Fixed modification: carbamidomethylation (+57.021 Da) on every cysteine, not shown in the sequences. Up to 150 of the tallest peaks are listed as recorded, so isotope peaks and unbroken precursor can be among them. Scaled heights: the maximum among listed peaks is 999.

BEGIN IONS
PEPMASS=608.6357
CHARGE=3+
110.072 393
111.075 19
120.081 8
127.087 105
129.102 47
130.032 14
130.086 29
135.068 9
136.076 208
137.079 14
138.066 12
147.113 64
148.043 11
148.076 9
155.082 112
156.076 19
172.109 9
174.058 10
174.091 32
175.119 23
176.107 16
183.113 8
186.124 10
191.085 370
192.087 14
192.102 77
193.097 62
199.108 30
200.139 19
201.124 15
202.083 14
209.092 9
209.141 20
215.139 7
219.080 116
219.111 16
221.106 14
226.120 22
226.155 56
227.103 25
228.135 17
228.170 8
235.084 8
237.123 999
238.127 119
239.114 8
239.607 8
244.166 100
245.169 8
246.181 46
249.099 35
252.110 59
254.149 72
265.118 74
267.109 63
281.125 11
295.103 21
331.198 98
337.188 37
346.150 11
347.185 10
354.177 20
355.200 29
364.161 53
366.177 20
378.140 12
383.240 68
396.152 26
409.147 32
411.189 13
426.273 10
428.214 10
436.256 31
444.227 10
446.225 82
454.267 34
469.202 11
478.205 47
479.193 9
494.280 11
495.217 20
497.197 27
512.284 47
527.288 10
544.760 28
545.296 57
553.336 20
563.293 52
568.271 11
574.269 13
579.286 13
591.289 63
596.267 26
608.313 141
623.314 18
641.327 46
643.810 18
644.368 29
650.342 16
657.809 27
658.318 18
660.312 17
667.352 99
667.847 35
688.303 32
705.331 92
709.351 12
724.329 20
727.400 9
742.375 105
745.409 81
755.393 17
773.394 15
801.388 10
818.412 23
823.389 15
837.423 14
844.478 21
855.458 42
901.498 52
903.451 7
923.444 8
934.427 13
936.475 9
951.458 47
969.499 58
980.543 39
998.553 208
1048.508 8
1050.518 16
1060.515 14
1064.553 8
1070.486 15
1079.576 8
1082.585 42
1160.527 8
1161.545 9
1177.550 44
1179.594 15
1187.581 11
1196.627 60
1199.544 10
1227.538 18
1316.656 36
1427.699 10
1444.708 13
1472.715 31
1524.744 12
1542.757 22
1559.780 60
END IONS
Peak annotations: y1 = 147.113, y2 = 246.181, y3 = 383.240, y4 = 512.284, y5 = 641.327, y6 = 742.375, y7 = 855.458, y8 = 969.499, y9 = 1082.585, y10 = 1196.627, y11 2+ = 667.352, y13 = 1559.780, b2 = 265.118, y1-H2O = 129.102, y1-NH3 = 130.086, y2-H2O = 228.170, y5-H2O = 623.314, y10-NH3 = 1179.594, y11-NH3 = 1316.656, y12-H2O = 1444.708, y13-NH3 = 1542.757, a2 = 237.123, int. PE-CO = 199.108, int. NL-CO = 200.139, int. PE-H2O = 209.092, int. LT = 215.139, int. PE = 227.103, int. NL = 228.135, int. EH-CO = 239.114, int. EH-H2O = 249.099, int. HN = 252.110, int. EH = 267.109, int. PEH-H2O = 346.150, int. PEH = 364.161, int. EHV = 366.177, int. EEH-H2O = 378.140, int. EEH = 396.152, int. PEHN = 478.205, int. EEHV = 495.217, int. TEEH = 497.197, int. PEHNL = 591.289, int. PEHNLN = 705.331, imm. H = 110.072, imm. Y = 136.076, imm. H M+1 = 111.075, imm. Y M+1 = 137.079, a2 M+1 = 238.127
First choice: TYPEHNLNLTEEHVK [99%]
Mods: none | Molecular formula: C80H122N22O27 | Monoisotopic mass: 1822.8850 Da | Mass error: +0.2 ppm | Share of listed intensity explained: 51% | Cleavages seen: 12 of 14 | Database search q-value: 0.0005

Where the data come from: Organisms in this study: Spodoptera frugiperda and Trichoplusia ni. Protease used: trypsin. Fragments with a clear isotope pattern were recalculated as singly charged ions.